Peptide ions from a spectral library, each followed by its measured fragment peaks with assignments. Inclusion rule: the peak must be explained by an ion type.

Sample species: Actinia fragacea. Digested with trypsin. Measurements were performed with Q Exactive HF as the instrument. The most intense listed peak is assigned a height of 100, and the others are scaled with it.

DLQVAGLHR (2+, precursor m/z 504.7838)
101.07 52 imm Q
110.07 31 imm H
158.09 10 y1-NH3
175.12 52 y1
201.12 100 a2
229.12 35 b2
312.18 13 y2
357.17 19 b3
382.21 8 y7-NH3++
482.28 28 y4
553.32 83 y5
652.39 60 y6
763.42 12 y7-NH3
780.44 33 y7
Confidence: confident, 99%

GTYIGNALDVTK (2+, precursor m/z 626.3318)
129.10 17 y1-H2O
130.09 7 y1-NH3
131.08 11 a2
136.08 100 imm Y
147.11 12 y1
159.08 10 b2
201.12 14 int VT
248.16 11 y2
304.13 50 b3-H2O
322.14 14 b3
347.23 7 y3
462.25 11 y4
575.34 11 y5
646.37 10 y6
760.42 8 y7
817.44 69 y8
930.53 23 y9
Confidence: confident, 99%

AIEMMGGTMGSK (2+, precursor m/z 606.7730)
102.06 15 imm E
104.05 13 imm M
129.10 52 y1-H2O
130.09 11 y1-NH3
147.11 25 y1
157.13 100 a2
185.13 58 b2
291.17 14 y3
314.17 26 b3
422.21 16 y4
580.27 11 y6
637.30 50 y7
768.34 39 y8
899.38 25 y9
1010.41 11 y10-H2O
1028.42 44 y10
Confidence: confident, 99%

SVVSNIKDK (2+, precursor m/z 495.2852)
129.10 71 y1-H2O
130.09 18 y1-NH3
147.11 28 y1
159.11 100 a2
187.11 47 b2
262.14 6 y2
301.15 7 int VSN
315.16 6 int SNI
390.23 11 y3
402.23 15 y7++
503.32 7 y4
617.36 7 y5
704.39 46 y6
803.46 63 y7
Confidence: confident, 99%